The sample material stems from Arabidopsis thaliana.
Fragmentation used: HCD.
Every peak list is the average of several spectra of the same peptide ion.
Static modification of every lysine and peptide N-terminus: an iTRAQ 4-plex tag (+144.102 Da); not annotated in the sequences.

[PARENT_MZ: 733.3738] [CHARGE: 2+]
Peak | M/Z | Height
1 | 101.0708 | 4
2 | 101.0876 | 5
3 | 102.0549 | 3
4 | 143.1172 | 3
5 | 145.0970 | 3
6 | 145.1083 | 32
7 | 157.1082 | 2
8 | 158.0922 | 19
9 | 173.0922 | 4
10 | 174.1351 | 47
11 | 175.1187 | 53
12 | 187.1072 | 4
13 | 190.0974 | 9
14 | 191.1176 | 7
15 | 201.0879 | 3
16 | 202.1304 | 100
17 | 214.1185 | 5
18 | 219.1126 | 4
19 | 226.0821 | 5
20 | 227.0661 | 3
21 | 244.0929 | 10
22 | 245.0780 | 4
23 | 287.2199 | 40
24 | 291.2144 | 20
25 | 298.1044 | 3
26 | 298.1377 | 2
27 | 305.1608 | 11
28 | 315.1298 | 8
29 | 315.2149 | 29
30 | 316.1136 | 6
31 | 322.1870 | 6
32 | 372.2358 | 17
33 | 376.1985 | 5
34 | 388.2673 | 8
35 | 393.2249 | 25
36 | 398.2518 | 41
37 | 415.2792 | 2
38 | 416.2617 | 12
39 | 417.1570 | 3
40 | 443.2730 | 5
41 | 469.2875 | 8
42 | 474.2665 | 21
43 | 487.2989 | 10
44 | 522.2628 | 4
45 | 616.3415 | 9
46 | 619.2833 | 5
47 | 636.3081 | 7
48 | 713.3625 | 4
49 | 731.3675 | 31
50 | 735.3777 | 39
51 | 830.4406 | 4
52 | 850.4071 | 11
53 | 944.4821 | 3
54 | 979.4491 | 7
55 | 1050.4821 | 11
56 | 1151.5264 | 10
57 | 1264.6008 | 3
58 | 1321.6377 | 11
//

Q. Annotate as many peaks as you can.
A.
202.1304	b1
175.1187	y1
174.1351	a1
398.2518	b3-H2O
287.2199	a2
735.3777	y6
145.1083	cleaved tag
731.3675	b6
315.2149	b2
393.2249	y3
158.0922	y1-NH3
416.2617	b3
305.1608	y2-NH3
1050.4821	y9
850.4071	y7
244.0929	internal NE
487.2989	b4
1151.5264	y10
616.3415	b5
315.1298	internal NEA
388.2673	a3
469.2875	b4-H2O
636.3081	y5
979.4491	y8
191.1176	internal AF-CO
322.1870	y2
316.1136	internal AED
226.0821	internal NE-H2O
376.1985	y3-NH3
619.2833	y5-NH3
214.1185	internal VN
713.3625	b6-H2O
173.0922	internal TA
219.1126	internal AF
522.2628	y4
830.4406	b7
245.0780	internal ED
298.1044	internal AED-H2O
201.0879	internal AE
145.0970	internal TA-CO
227.0661	internal ED-H2O
944.4821	b8
102.0549	imm(E)
417.1570	internal TAED
157.1082	y1-H2O

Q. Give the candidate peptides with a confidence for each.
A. GLTAEDVNEAFR
Confidence: confident, 99%

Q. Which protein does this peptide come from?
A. Glyceraldehyde-3-phosphate dehydrogenase GAPB, chloroplastic (GAPB, P25857), residues 335 to 346.

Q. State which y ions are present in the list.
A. y1, y2, y3, y4, y5, y6, y7, y8, y9 and y10.